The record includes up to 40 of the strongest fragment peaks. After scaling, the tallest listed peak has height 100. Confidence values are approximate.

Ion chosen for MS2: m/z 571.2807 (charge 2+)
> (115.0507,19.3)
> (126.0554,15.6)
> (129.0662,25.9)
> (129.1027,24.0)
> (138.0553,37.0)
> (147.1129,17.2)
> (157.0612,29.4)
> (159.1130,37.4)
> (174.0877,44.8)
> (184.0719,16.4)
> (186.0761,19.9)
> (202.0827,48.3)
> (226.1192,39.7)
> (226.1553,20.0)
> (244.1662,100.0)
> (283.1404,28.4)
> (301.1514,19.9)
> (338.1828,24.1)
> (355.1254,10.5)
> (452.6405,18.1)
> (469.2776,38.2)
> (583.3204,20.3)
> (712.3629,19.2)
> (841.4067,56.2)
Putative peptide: NSVEENPQPK [near certain, 99%]
Calculated monoisotopic mass: 1140.5411 Da
Share of listed intensity explained: 68%
Bonds covered: 7 of 9
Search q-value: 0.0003
Order not fixed by the main ion series: N1-S2, P7-Q8
Fragment matches:
ion	m/z
y1	147.1129
y2	244.1662
y4	469.2776
y5	583.3204
y6	712.3629
y7	841.4067
b2	202.0827
b3	301.1514
y1-H2O	129.1027
y2-H2O	226.1553
b2-H2O	184.0719
b3-H2O	283.1404
a2	174.0877
int. PQ	226.1192

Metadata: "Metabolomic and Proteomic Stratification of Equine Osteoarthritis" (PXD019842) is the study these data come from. Origin (species): Equus caballus. Digested with trypsin. MS/MS acquired on Q Exactive.